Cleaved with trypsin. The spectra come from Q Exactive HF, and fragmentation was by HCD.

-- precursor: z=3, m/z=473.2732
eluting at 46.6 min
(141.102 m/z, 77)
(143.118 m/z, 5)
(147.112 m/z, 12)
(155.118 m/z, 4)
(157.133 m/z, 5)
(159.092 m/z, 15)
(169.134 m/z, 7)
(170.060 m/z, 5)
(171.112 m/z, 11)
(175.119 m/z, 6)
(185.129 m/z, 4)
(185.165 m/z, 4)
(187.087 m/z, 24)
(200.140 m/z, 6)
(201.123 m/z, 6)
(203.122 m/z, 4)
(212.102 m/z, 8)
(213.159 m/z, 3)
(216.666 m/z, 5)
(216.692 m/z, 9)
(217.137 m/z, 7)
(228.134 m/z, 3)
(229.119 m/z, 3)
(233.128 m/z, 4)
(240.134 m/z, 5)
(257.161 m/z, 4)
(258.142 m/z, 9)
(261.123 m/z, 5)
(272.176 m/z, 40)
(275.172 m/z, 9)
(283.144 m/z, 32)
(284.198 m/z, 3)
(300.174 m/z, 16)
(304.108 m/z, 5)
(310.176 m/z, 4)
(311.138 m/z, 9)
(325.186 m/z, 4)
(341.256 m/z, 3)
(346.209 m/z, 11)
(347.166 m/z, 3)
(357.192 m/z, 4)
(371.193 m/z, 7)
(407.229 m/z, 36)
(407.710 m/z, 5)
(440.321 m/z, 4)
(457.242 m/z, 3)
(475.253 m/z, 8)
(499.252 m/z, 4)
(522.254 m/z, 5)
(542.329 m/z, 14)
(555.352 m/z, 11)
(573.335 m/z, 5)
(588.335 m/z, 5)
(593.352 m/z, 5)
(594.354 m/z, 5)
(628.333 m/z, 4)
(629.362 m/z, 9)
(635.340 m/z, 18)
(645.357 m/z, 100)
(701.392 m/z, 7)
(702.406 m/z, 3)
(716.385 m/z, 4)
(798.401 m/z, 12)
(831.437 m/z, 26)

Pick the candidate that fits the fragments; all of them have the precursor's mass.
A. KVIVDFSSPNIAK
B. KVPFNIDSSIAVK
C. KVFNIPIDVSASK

The answer is A. Matches among the b and y ions: 9 for A, 2 for B and 2 for C.

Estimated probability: 0.99
What each peak is: 147.112 y1 | 200.140 y2-H2O | 201.123 y2-NH3 | 325.186 internal-PNI | 341.256 b3 | 440.321 b4 | 542.329 y5 | 555.352 b5 | 629.362 y6 | 645.357 y12++ | 702.406 b6 | 716.385 y7
Probably co-isolated: LWGLEAQK, 2+, precursor 472.76. Ions: 275.172 y2 | 346.209 y3 | 357.192 b3 | 475.253 y4 | 588.335 y5 | 831.437 y7